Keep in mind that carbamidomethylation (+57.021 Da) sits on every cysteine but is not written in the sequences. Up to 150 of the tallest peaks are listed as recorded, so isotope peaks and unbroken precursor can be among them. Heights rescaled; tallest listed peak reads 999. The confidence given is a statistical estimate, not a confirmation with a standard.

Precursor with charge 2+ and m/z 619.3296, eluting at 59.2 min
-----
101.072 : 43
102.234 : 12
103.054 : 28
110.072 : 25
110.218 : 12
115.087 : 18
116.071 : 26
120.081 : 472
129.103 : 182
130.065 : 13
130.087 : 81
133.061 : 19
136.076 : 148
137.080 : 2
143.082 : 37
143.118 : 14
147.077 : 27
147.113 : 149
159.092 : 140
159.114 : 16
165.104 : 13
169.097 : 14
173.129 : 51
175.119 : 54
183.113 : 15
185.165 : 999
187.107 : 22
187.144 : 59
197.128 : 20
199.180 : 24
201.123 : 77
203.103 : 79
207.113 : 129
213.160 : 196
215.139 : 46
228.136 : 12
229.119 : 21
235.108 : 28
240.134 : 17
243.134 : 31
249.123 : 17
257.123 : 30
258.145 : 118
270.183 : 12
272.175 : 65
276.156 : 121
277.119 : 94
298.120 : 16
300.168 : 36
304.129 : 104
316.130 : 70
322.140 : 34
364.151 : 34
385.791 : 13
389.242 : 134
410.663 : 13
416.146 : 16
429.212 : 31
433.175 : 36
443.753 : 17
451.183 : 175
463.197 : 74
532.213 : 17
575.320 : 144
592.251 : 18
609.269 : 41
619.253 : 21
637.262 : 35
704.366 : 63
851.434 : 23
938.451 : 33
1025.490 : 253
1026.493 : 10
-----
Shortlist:
1) LVSSFEWLEK (prob. 0.99)
Modifications: none
Formula: C59H88N12O17
Calculated mass: 1236.6390 Da
Error: +4.5 ppm
Bond coverage: 8 of 9
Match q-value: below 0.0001
Fragment ions:
185.17 a2
120.08 immonium F
1025.49 y8
213.16 b2
129.10 y1-H2O
451.18 int SSFE
147.11 y1
575.32 y4
159.09 immonium W
389.24 y3
207.11 int SF-CO
276.16 y2
258.15 y2-H2O
304.13 int SSF-H2O
277.12 int FE
130.09 y1-NH3
463.20 int FEW
316.13 int EW
704.37 y5
215.14 int LE-CO
364.15 int SFE
322.14 int SSF
938.45 y7
429.21 int EWL
243.13 int LE
235.11 int SF
851.43 y6
187.11 int VS
249.12 int FE-CO
159.11 int VS-CO
298.12 int EW-H2O
169.10 int VS-H2O
1026.49 y8 13C

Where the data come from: Experimental condition: material: cell pellet. Cleavage enzyme: trypsin. Measurements were performed with Q Exactive as the instrument.